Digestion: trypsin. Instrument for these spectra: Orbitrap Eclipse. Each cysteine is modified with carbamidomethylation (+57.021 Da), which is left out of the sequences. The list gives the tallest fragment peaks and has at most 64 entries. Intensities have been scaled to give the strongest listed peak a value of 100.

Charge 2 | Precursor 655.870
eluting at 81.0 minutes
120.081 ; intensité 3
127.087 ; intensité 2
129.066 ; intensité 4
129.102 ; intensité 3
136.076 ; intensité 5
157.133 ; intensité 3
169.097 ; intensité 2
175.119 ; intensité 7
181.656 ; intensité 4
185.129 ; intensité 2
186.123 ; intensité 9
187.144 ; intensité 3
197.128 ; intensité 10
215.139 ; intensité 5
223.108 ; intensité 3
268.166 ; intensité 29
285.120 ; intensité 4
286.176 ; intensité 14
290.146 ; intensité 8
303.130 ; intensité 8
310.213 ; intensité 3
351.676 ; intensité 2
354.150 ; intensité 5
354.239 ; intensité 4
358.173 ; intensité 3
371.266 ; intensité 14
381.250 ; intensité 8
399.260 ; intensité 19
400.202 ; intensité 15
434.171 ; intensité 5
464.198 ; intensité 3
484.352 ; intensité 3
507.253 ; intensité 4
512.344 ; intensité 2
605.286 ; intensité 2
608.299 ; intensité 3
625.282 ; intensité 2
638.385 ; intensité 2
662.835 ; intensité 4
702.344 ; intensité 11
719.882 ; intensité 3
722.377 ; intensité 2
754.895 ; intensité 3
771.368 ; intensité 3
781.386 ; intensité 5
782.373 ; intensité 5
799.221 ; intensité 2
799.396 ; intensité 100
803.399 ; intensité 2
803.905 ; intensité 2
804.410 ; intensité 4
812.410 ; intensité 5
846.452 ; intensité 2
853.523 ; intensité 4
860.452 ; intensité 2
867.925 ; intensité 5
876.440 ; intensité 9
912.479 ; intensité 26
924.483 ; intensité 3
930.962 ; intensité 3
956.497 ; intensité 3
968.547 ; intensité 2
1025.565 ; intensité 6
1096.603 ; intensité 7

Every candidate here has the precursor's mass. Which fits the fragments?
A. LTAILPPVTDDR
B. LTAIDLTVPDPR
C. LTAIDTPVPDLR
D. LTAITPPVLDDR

A fits best.

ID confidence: almost certain, 99%
Fragment ions: y1 175.119, y2 290.146, y5 605.286, y6 702.344, y6^2 351.676, y7 799.396, y7^2 400.202, y8 912.479, y9 1025.565, y10 1096.603, b2 215.139, b3 286.176, b4 399.260, b5 512.344, y7-H2O 781.386, y7-NH3 782.373, b2-H2O 197.128, b3-H2O 268.166, b4-H2O 381.250, a2 187.144, a4 371.266, a5 484.352, internal AI-CO 157.133, internal AI 185.129, internal PPVTDD 625.282